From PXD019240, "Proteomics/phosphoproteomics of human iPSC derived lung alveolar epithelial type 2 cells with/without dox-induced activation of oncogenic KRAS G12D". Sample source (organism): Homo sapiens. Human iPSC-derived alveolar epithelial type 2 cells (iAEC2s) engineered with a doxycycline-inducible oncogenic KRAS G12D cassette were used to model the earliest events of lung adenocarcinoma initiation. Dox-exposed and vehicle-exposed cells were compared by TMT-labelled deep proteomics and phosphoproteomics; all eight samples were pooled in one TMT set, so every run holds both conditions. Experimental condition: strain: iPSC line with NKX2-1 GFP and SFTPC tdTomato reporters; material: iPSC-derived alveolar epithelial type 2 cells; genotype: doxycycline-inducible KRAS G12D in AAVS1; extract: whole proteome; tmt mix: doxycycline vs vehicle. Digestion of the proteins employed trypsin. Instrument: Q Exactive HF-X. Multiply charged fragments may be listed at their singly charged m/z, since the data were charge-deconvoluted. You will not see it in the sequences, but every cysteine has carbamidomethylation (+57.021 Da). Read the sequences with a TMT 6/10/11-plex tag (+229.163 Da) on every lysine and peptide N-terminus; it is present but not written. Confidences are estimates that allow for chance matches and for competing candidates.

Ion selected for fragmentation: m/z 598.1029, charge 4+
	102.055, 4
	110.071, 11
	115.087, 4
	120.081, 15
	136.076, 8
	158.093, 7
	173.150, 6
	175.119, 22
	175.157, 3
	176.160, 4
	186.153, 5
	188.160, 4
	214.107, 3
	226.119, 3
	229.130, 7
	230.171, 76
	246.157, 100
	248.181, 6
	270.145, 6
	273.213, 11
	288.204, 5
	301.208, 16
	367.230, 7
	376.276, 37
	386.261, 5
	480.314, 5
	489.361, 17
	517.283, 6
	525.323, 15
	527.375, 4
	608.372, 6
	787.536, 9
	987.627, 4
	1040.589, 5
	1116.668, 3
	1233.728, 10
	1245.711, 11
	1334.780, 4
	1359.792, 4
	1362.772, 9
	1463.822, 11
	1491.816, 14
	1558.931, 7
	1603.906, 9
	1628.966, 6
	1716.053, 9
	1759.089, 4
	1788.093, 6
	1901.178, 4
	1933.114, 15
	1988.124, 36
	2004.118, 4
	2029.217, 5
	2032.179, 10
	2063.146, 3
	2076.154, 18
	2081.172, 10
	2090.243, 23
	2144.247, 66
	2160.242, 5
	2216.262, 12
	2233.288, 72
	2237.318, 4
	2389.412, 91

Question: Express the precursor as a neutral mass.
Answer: Using (m/z − 1.00728) × 4, the mass is 2388.382 Da.

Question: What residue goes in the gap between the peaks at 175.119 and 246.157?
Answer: They sit 71.038 apart, and that matches alanine (A) (residue mass 71.037).

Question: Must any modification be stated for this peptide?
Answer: None to report.

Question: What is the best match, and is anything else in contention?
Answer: ASELKEEIKALEDAR 0.99

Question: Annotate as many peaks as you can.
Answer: 102.055 = Imm-E, 158.093 = y1-NH3, 175.119 = y1, 229.130 = y2-NH3, 230.171 = tag ion, 246.157 = y2, 273.213 = a1, 301.208 = b1, 517.283 = b3, 987.627 = b5, 1116.668 = b6, 1245.711 = b7, 1716.053 = b9, 2029.217 = b12, 2144.247 = b13

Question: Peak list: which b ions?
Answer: b1, b3, b5, b6, b7, b9, b12 and b13.